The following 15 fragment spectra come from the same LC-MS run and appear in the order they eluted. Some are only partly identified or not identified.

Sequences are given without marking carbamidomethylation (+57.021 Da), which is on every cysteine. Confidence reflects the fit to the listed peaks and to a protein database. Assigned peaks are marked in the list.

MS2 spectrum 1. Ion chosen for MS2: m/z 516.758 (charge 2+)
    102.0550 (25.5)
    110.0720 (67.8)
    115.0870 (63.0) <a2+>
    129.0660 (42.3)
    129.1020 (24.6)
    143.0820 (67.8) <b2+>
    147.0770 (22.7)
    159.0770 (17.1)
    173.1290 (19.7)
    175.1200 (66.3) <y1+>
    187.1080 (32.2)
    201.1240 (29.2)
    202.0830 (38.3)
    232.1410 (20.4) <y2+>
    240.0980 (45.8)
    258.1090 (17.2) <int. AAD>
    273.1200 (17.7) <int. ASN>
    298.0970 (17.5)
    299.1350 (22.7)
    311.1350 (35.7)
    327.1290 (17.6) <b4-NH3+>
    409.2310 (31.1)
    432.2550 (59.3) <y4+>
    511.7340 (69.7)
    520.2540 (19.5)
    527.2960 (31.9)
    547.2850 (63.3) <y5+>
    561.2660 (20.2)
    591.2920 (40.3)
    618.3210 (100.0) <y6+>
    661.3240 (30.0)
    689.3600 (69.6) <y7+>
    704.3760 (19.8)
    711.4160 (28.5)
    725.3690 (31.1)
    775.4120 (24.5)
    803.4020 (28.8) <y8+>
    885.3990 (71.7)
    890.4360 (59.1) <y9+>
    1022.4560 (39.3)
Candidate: AASNAADSLGR
Assignment confidence: 99%
Looks chimeric with: AGVTVVHCSASAPHR (3+, m/z 516.93): b2+ 129.0660, y3+ 409.2310, y7+ 725.3690, y8+ 885.3990, y9+ 1022.4560

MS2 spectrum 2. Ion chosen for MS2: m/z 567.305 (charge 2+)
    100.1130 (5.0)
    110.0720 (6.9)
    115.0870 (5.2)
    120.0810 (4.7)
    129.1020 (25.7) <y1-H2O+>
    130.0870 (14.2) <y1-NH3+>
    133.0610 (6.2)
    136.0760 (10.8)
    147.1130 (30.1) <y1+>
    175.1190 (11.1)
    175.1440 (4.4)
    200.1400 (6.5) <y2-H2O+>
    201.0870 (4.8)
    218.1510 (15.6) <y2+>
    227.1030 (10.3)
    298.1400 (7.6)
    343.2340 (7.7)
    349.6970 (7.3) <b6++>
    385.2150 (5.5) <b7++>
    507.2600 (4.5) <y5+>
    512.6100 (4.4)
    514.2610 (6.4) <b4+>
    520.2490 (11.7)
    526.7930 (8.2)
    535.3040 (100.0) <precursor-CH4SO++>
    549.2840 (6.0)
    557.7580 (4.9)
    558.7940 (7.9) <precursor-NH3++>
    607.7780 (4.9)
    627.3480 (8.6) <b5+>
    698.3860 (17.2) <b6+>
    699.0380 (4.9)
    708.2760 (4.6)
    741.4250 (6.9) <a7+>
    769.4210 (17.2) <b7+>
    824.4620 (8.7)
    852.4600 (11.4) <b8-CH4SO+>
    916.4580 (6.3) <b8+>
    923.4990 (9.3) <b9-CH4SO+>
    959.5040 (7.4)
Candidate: RDEIIAAM(ox)AK
Assignment confidence: 99%

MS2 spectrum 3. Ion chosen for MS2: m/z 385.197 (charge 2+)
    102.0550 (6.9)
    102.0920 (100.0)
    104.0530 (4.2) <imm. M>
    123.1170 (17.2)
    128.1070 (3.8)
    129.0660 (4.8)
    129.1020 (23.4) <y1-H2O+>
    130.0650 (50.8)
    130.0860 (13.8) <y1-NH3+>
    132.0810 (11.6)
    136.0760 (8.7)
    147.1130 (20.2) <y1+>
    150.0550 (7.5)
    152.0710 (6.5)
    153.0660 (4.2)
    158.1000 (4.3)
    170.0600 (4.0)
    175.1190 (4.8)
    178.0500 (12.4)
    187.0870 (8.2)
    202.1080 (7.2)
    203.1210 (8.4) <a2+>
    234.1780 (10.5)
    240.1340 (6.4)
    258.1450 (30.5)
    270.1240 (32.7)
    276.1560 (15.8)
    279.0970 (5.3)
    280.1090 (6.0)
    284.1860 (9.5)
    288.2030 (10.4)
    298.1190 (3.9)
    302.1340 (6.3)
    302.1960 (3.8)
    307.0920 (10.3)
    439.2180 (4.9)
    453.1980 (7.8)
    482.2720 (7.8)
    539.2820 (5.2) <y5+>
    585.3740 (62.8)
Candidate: MVSTFGK
Assignment confidence: 90%

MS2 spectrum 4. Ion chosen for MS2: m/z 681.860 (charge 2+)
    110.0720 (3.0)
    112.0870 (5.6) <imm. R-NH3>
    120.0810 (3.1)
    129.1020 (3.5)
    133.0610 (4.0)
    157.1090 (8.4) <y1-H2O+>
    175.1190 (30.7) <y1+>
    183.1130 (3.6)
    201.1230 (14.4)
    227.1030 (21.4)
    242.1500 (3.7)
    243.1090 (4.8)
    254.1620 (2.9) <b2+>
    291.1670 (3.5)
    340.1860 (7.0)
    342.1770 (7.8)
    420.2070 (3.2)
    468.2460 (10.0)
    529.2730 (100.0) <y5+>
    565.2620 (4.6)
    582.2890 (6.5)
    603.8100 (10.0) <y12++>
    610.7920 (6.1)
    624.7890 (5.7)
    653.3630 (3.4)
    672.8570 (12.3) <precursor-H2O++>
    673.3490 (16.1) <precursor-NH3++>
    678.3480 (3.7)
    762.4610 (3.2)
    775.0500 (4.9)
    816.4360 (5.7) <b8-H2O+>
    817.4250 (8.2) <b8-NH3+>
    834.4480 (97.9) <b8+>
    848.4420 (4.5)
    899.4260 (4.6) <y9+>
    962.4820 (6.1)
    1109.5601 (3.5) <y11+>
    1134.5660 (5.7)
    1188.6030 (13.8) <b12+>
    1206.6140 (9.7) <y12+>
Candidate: RPPLPTGDPAADR
Assignment confidence: 90%

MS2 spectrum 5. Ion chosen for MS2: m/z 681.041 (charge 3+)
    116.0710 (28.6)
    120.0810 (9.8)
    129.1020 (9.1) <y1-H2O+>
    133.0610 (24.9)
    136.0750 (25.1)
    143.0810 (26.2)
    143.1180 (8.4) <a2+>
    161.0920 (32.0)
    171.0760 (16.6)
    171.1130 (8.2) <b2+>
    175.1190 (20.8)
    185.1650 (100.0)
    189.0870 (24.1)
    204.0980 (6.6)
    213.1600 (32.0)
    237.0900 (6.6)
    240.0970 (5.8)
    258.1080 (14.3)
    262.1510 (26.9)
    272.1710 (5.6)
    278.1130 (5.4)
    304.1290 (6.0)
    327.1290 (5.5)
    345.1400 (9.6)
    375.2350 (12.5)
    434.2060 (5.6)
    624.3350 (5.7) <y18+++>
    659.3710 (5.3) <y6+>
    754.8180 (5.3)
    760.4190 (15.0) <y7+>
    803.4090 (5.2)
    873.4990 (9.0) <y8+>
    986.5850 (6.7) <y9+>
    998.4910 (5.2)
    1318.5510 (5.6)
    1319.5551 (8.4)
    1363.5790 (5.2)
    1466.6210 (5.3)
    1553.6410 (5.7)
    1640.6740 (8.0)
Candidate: VAPGM(ox)APQSTVLLTTADKPK
Assignment confidence: 90%

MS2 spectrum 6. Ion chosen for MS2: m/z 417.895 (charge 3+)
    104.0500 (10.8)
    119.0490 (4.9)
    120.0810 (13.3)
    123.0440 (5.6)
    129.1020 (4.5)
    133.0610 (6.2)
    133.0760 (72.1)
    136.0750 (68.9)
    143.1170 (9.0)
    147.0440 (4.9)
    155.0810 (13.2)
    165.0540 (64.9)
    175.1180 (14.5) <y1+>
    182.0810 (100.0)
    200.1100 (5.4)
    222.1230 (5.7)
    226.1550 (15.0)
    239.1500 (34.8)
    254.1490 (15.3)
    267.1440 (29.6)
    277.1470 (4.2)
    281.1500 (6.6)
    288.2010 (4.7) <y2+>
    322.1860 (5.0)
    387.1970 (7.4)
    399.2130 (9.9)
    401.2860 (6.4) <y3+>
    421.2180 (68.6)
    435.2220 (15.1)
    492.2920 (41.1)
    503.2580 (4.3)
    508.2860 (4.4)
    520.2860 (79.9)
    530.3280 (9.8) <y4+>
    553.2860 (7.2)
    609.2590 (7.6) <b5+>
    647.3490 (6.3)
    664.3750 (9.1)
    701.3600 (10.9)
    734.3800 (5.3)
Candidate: LDHQDIELLR
Assignment confidence: 90%

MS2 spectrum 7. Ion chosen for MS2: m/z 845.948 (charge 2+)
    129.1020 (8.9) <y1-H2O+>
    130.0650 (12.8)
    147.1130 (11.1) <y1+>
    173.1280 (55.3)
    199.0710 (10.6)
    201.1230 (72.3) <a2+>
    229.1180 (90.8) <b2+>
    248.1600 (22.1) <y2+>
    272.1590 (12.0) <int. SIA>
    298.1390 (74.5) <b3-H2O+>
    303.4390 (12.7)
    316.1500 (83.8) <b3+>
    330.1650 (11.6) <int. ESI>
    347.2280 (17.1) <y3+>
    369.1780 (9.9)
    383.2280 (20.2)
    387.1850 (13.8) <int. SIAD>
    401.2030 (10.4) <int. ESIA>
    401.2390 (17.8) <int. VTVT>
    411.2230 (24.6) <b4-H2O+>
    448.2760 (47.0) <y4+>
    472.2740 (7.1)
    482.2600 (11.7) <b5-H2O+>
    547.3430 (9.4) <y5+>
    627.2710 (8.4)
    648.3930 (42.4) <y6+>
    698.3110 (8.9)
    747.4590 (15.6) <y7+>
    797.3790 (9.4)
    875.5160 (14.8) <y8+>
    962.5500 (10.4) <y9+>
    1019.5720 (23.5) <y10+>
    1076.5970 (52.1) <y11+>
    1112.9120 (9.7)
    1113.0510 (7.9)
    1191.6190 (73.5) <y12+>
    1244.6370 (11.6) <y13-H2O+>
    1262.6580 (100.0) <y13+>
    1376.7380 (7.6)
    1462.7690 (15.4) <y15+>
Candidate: VESIADGGSQVTVTVTK
Assignment confidence: 99%

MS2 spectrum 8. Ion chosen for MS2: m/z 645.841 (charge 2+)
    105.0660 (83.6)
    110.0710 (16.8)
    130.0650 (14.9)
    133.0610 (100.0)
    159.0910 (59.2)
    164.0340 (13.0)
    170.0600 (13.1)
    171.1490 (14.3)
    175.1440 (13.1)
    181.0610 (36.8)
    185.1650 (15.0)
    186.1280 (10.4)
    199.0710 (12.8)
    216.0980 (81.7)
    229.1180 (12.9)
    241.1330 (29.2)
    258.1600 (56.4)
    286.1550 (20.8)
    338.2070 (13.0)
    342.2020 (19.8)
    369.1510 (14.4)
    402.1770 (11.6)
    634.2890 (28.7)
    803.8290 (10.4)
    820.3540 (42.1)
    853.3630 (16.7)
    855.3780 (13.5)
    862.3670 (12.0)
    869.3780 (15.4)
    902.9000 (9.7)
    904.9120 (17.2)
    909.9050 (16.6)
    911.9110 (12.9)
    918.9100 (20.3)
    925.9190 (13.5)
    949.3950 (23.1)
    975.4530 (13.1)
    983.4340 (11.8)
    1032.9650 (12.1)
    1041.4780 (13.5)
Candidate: GGGAATMLVVGTEK
Assignment confidence: 60%

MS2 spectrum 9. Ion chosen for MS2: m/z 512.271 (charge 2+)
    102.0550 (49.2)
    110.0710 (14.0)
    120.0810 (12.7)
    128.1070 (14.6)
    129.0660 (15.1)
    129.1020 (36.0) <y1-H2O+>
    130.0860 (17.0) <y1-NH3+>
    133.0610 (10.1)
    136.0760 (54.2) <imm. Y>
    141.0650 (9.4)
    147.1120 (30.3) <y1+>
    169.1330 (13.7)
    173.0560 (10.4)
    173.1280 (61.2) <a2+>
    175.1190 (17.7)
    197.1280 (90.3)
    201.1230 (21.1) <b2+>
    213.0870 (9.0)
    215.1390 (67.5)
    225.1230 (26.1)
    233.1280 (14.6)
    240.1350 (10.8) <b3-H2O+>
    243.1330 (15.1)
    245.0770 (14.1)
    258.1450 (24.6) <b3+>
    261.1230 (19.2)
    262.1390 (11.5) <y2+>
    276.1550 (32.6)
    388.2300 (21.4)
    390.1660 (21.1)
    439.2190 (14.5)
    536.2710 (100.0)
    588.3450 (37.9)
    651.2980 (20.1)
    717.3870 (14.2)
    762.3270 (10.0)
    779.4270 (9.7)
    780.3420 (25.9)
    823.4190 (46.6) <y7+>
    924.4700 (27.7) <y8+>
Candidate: VTGLDYLDK
Assignment confidence: 99%

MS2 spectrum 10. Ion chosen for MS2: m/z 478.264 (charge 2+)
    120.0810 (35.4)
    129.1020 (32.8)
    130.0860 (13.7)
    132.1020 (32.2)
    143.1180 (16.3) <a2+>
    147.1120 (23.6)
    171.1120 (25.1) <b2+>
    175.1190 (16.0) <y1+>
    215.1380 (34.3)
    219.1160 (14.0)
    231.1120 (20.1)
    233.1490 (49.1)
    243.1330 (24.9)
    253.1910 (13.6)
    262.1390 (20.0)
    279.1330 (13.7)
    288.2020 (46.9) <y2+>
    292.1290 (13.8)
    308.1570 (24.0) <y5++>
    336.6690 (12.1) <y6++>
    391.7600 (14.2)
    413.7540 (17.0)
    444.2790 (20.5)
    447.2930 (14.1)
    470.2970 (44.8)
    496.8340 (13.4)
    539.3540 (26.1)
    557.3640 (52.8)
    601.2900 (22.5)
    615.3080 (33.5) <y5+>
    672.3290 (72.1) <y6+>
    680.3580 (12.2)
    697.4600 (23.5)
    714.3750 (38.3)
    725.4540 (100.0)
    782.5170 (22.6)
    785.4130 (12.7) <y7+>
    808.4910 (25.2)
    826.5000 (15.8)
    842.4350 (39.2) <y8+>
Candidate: LGLGPDDLR
Assignment confidence: 99%

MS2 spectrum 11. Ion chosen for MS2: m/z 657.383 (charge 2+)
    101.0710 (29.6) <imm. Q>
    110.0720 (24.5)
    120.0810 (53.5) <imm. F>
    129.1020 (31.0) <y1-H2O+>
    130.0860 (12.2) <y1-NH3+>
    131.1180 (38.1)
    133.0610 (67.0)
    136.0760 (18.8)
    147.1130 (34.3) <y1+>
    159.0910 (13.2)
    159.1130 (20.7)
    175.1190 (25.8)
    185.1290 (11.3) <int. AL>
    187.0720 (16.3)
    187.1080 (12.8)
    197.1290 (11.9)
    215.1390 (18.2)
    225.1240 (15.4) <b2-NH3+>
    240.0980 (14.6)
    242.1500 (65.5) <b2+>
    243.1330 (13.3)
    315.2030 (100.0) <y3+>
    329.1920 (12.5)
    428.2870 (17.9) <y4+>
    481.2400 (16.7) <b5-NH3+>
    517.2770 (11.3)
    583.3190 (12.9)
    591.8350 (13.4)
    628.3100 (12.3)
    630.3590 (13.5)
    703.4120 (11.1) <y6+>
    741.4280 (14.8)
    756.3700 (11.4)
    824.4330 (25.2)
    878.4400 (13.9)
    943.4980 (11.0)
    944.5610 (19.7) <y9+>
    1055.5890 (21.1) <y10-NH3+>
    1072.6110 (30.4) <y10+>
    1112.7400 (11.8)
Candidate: IQQGALQFIPAK
Assignment confidence: 99%

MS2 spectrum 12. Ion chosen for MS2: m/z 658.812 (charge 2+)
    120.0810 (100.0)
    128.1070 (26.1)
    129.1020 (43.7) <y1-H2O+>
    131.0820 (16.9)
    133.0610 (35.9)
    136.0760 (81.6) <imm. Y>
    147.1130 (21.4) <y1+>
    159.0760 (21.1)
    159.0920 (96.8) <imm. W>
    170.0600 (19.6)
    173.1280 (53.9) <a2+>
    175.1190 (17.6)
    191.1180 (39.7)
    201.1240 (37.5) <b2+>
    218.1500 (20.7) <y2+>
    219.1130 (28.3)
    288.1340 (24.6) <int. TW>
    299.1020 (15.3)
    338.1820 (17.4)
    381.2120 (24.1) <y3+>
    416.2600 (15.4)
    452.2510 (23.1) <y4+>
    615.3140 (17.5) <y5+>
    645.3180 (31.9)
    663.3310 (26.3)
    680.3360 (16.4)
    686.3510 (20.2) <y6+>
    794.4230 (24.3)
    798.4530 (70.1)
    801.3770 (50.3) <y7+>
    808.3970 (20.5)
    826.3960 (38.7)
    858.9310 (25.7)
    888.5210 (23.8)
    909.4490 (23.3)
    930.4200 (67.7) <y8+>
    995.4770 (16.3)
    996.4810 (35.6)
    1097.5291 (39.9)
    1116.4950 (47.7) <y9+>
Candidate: VTWEDAYAYAK
Assignment confidence: 99%

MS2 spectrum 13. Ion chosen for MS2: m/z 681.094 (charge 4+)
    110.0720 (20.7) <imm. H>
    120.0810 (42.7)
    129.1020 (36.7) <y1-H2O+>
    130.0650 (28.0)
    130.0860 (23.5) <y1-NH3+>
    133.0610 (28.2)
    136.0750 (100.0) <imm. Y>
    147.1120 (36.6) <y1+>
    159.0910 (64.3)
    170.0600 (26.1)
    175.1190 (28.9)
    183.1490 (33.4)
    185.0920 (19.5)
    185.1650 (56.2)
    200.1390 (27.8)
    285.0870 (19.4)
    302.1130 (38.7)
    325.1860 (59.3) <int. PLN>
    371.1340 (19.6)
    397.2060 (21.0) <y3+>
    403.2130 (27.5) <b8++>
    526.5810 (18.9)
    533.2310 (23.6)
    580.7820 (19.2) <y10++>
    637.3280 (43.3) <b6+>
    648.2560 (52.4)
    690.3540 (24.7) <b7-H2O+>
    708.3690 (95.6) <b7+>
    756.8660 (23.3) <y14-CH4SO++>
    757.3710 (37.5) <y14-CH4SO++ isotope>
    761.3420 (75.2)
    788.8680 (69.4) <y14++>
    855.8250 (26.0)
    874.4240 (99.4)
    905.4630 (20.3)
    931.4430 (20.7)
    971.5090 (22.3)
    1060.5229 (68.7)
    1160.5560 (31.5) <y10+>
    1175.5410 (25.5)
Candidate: HDVTIAAPLNLPATM(ox)PEHASELYSK
Assignment confidence: 90%

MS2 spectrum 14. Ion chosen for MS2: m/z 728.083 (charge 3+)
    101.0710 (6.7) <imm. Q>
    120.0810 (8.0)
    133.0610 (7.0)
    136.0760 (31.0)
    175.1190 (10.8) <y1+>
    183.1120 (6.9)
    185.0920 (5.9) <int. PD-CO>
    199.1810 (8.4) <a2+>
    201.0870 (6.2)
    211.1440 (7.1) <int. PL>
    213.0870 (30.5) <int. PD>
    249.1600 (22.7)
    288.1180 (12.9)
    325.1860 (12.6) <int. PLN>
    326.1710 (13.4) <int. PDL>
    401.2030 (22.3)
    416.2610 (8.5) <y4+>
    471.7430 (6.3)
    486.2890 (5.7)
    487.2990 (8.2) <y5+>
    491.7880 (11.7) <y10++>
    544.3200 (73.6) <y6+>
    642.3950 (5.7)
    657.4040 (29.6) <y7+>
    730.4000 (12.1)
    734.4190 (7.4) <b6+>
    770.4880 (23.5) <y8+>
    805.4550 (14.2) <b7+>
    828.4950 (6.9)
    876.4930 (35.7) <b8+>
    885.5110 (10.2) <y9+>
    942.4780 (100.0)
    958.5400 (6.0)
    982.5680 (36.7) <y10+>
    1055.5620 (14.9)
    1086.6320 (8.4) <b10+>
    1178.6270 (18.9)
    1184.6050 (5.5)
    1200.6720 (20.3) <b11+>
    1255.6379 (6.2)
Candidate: LLQELHAAPLNPDLLGAAVAR
Assignment confidence: 99%

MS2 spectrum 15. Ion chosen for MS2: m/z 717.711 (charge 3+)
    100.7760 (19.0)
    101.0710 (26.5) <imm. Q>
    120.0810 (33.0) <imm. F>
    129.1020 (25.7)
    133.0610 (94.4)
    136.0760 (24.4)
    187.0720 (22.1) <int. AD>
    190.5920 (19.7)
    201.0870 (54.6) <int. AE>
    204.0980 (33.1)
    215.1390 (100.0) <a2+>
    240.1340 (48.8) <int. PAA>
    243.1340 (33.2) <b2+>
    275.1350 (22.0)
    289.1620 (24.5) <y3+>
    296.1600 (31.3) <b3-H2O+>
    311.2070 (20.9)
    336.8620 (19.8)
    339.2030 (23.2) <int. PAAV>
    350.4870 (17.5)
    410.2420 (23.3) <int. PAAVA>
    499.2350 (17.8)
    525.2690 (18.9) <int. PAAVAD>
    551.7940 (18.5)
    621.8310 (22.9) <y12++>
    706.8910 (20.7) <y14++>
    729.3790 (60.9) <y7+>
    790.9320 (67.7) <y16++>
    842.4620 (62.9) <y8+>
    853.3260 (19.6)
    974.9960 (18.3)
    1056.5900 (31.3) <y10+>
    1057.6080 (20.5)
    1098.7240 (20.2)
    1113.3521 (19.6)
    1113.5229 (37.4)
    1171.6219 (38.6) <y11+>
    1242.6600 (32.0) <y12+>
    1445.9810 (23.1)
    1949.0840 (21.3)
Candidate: EIAEQPAAVADTLLGHFVGGR
Assignment confidence: 90%

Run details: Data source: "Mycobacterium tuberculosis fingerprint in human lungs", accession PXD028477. Species in the dataset: Homo sapiens and Mycobacterium tuberculosis H37Rv. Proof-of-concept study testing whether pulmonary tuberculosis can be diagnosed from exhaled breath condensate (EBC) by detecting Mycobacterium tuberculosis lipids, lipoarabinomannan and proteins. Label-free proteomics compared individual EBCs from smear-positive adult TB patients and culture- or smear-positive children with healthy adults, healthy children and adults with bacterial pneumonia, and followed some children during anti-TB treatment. The sample: material: exhaled breath condensate; extract: total protein, trypsin digest. Proteins were subjected to digestion with trypsin. The peptides were measured on Q Exactive HF-X.